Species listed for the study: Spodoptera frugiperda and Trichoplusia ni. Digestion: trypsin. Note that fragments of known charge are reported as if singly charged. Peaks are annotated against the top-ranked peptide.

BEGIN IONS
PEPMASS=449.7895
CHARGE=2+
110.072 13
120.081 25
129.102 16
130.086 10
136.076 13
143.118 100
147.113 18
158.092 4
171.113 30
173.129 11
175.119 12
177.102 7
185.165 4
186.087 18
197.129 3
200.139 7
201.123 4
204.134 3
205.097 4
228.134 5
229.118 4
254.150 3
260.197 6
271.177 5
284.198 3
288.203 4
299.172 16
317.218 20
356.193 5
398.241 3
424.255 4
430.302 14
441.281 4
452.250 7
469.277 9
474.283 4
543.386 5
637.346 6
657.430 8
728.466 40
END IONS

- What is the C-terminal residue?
  K (lysine).

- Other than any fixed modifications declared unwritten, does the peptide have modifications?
  No, there is none to report.

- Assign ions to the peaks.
  y1 +K at 147.11, y2 +I at 260.20, y3 +G at 317.22, y4 +L at 430.30, y5 +I at 543.39, y6 +N at 657.43, y7 +A at 728.47, b2 +AV at 171.11, b4 +AN at 356.19, b5 +I at 469.28, y1-H2O at 129.10, y1-NH3 at 130.09, b5-NH3 at 452.25, a2 at 143.12, precursor-NH3 2+ at 441.28, int. AN-CO at 158.09, int. AN at 186.09, int. NI-CO at 200.14, int. NI at 228.13, int. ILG at 284.20, int. ANI at 299.17, int. VANI at 398.24

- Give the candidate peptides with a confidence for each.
  1. AVANILGIK 99%

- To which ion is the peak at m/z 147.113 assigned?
  m/z 147.113 = y1; the last residue (K), charge 1+.

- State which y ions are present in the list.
  y1, y2, y3, y4, y5, y6 and y7.

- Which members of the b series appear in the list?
  b2, b4 and b5.